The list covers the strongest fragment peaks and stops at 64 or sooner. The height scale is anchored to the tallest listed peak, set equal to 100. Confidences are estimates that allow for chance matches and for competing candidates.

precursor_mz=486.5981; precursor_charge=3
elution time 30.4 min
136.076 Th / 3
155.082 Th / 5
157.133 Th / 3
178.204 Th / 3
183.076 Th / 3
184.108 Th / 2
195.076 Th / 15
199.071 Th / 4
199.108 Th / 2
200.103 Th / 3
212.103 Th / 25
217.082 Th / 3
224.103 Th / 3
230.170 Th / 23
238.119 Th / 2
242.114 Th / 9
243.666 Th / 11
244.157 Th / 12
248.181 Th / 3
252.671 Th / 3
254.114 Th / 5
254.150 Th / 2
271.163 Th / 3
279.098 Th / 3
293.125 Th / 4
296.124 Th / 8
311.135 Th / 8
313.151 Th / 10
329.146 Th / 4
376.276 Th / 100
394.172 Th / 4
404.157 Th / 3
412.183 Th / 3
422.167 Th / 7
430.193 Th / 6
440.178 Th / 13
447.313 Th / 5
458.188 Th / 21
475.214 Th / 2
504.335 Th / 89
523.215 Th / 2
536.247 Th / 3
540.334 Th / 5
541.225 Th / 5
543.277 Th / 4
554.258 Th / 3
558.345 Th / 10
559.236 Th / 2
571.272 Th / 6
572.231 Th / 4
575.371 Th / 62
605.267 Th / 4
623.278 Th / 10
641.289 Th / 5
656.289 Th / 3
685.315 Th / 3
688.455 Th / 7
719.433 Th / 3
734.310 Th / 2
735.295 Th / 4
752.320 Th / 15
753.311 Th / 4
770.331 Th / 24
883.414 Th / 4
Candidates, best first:
- NPTPGSSELAQK[+229.1629] [confident, 99%]
Intensity explained: 78% | Bond coverage: 8 of 11 | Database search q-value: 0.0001 | Protein: Arylacetamide deacetylase (Aadac, Q99PG0) | Measured neutral mass: 1456.772 Da | Residues whose order the peaks leave open: N1-P2, P4-S6
Fragment assignments:
155.082  int PG
184.108  a2
195.076  b2-NH3
199.071  int SE-H2O
199.108  int PT
200.103  int AQ
212.103  b2
217.082  int SE
224.103  int PGS-H2O
230.170  whole tag
242.114  int PGS
244.157  y2-NH3 2+
252.671  y2 2+
296.124  b3-NH3
313.151  b3
329.146  int PGSS
376.276  y1
458.188  int PGSSE
504.335  y2
536.247  b6-H2O
554.258  b6
558.345  y3-NH3
571.272  int PGSSEL
575.371  y3
623.278  b7-H2O
641.289  b7
688.455  y4
752.320  b8-H2O
753.311  b8-NH3
770.331  b8
883.414  b9

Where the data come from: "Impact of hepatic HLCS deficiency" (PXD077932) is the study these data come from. The sample comes from Mus musculus. Conditions of this sample: run type: fraction series; material: liver; genotype: Hlcs floxed; time: 24 h fasted; tmt mix: eGFP-injected control and iCre-injected Hlcs liver knockout; fraction: 6. Proteolysis: trypsin. Setup: Orbitrap Fusion Lumos, HCD.